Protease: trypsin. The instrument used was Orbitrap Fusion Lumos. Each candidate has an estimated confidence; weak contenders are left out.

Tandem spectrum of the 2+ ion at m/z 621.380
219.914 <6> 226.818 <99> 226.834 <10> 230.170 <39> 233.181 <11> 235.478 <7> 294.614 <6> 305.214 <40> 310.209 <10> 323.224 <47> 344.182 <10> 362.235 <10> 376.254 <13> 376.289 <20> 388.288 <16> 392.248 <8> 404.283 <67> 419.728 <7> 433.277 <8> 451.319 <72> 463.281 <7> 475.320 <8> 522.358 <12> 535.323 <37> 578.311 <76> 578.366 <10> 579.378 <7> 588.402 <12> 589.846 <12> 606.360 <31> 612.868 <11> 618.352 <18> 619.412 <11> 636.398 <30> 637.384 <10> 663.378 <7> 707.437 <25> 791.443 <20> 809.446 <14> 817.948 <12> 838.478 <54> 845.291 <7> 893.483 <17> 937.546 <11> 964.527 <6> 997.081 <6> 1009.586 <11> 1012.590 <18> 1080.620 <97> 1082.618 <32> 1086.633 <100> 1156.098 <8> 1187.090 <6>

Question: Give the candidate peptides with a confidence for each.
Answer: [+304.2071]-AVMGGAK[+304.2071] (0.99)

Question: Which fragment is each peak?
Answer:
305.214,intact tag
376.254,b1
451.319,y1
475.320,b2
522.358,y2
578.366,a3
579.378,y3
606.360,b3
612.868,prec-NH3(2+)
636.398,y4
663.378,b4
791.443,b6

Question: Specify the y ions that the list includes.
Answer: y1, y2, y3 and y4.

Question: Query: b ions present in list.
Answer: b1, b2, b3, b4 and b6.